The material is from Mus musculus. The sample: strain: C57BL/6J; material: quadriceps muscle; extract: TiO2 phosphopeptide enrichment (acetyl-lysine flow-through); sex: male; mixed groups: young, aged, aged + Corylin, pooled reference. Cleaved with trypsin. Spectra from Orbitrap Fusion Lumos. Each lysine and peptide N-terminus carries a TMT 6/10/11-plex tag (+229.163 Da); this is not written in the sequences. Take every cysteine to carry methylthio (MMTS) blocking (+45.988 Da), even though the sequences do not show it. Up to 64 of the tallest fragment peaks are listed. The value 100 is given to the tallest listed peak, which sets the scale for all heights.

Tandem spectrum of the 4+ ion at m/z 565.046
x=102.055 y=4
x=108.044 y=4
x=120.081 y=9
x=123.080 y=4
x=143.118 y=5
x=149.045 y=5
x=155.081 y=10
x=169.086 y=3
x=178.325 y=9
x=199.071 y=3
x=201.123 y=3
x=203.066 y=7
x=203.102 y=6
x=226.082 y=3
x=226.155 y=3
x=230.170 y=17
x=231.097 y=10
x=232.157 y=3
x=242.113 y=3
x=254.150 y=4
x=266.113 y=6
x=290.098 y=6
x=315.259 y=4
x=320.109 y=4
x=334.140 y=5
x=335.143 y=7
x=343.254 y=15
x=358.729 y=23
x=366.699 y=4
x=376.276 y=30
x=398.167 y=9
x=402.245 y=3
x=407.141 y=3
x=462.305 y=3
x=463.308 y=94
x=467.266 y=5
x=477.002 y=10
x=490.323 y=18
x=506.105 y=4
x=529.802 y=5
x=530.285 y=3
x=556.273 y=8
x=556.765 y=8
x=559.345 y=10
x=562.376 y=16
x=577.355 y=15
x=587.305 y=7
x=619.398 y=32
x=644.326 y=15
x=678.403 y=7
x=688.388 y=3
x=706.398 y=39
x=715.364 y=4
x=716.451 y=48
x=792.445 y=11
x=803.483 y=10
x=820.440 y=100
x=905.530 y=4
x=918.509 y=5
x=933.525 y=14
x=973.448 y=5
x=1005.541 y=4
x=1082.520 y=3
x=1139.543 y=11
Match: IFSENICGLSDSPGVSK, near certain
Modifications: only the fixed ones; Chemical formula: C92[13C]8H163N21[15N]2O31S2; Intensity explained: 78%; Bonds covered: 16 of 16; Protein match: Myosin-binding protein C, fast-type (Mybpc2, Q5XKE0); Organism: Mus musculus; Observed mass: 2256.155 Da
Ion assignments:
- 102.055: Imm-E
- 120.081: Imm-F
- 155.081: PG internal
- 201.123: LS internal
- 203.066: SD internal
- 230.170: intact tag
- 232.157: y2^2
- 242.113: SPG internal
- 254.150: PGV internal
- 290.098: SDS internal
- 315.259: a1
- 320.109: ICG internal
- 343.254: b1
- 358.729: y5^2
- 376.276: y1
- 402.245: y6^2
- 407.141: CGLS internal
- 463.308: y2
- 490.323: b2
- 559.345: b3-H2O
- 562.376: y3
- 577.355: b3
- 619.398: y4
- 678.403: a4
- 688.388: b4-H2O
- 706.398: b4
- 716.451: y5
- 792.445: a5
- 803.483: y6
- 820.440: b5
- 905.530: a6
- 918.509: y7
- 933.525: b6
- 1005.541: y8
- 1082.520: b7
- 1139.543: b8